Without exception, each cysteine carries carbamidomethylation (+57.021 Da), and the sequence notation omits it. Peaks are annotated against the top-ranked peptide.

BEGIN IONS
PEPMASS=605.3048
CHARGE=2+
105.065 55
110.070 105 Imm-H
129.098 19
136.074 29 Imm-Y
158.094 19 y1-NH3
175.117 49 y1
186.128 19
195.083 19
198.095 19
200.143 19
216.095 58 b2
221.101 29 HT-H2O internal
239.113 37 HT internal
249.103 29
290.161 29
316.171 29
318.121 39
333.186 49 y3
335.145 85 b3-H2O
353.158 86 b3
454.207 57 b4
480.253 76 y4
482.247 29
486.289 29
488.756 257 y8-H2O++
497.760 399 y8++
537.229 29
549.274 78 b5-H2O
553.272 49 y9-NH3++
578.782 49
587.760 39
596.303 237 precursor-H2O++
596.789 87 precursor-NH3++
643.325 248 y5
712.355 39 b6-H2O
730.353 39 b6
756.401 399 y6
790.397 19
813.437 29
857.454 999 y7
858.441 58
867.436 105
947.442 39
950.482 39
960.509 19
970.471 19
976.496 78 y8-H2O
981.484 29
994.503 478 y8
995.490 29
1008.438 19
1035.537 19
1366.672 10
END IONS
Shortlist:
1. SQHTLYFGTR (very high)
Calculated mass: 1208.5938 Da | Matched intensity: 82% | Bond coverage: 7 of 9 | Observed mass: 1208.595 Da | Stretches of unproven order: S1-Q2, G8-T9

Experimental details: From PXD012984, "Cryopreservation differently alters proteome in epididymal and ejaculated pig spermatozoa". Sample origin: Sus scrofa domesticus. The sample: material: spermatozoa. Protease used: trypsin. Acquired on TripleTOF 5600.